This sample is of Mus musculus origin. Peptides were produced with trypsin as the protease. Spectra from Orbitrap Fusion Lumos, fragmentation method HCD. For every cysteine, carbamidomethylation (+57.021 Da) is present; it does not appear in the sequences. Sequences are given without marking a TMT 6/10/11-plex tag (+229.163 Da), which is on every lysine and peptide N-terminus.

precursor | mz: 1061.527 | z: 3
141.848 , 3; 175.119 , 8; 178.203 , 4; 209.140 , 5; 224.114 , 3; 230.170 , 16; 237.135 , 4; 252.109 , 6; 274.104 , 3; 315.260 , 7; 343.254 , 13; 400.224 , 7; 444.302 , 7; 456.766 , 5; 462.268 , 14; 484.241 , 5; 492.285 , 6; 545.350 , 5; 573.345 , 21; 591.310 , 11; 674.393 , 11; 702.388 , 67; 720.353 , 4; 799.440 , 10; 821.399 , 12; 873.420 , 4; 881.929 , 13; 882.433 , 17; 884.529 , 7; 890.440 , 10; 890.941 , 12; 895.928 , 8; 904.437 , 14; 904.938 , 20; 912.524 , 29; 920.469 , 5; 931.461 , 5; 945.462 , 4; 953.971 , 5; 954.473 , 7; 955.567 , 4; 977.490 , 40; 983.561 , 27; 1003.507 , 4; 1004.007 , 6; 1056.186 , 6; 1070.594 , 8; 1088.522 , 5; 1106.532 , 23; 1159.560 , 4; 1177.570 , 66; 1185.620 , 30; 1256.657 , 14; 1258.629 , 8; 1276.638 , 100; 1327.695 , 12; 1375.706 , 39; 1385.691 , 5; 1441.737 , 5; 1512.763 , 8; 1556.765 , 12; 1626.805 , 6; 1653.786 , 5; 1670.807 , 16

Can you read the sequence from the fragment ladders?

The uncharged mass of the precursor at m/z 1061.527 (3+) is 3181.559 Da.

y series, read from the C-terminus, starting from water plus a proton (19.018):
y1 175.119: +156.101 = R
y? 462.268: +287.149 = possibly M + R (order not shown)
y? 591.310: +129.042 = E
y? 720.353: +129.043 = E
y? 821.399: +101.046 = T
y? 920.469: +99.070 = V
y? 977.490: +57.021 = G
y? 1106.532: +129.042 = E
y? 1177.570: +71.038 = A
y? 1276.638: +99.068 = V
y? 1375.706: +99.068 = V
y? 1512.763: +137.057 = H
y? 1626.805: +114.042 = N
Gap between the last y ion and the whole peptide (MH+): 1555.76 = an open gap

We read the b series from the N-terminus, starting from a proton (1.007):
b1 343.254: +342.247 = L/I with the terminal +229.16
b2 444.302: +101.048 = T
b3 573.345: +129.043 = E
b4 702.388: +129.043 = E
b5 799.440: +97.052 = P
b6 912.524: +113.084 = L/I
b7 983.561: +71.037 = A
b8 1070.594: +87.033 = S
b9 1185.620: +115.026 = D
b10 1256.657: +71.037 = A
b11 1327.695: +71.038 = A
b12 1441.737: +114.042 = N
b13 1556.765: +115.028 = D
b14 1670.807: +114.042 = N

From these steps alone: LTEEPLASDAANDNHVVAEGVTEE<287.149>R. Leu and Ile weigh the same, so both are written L.

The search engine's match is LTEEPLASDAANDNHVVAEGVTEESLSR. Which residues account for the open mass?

Gap 287.149 -> SLS (287.148)
The whole peptide comes to 3181.558 Da, against 3181.559 measured.

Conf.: 0.99
Ion assignments:
175.119 y1
209.140 internal HV-CO
224.114 internal NH-CO
230.170 whole tag
237.135 internal HV
252.109 internal NH
274.104 internal ASD
315.260 a1
343.254 b1
444.302 b2
462.268 y4
484.241 internal PLASD
545.350 a3
573.345 b3
591.310 y5
674.393 a4
702.388 b4
720.353 y6
799.440 b5
821.399 y7
884.529 a6
895.928 b15-NH3^2
904.437 b15^2
904.938 b15^2 M+1
912.524 b6
920.469 y8
945.462 b16-NH3^2
953.971 b16^2
954.473 b16^2 M+1
955.567 a7
977.490 y9
983.561 b7
1003.507 b17^2
1004.007 b17^2 M+1
1070.594 b8
1088.522 y10-H2O
1106.532 y10
1159.560 y11-H2O
1177.570 y11
1185.620 b9
1256.657 b10
1258.629 y12-H2O
1276.638 y12
1327.695 b11
1375.706 y13
1441.737 b12
1512.763 y14
1556.765 b13
1626.805 y15
1653.786 b14-NH3
1670.807 b14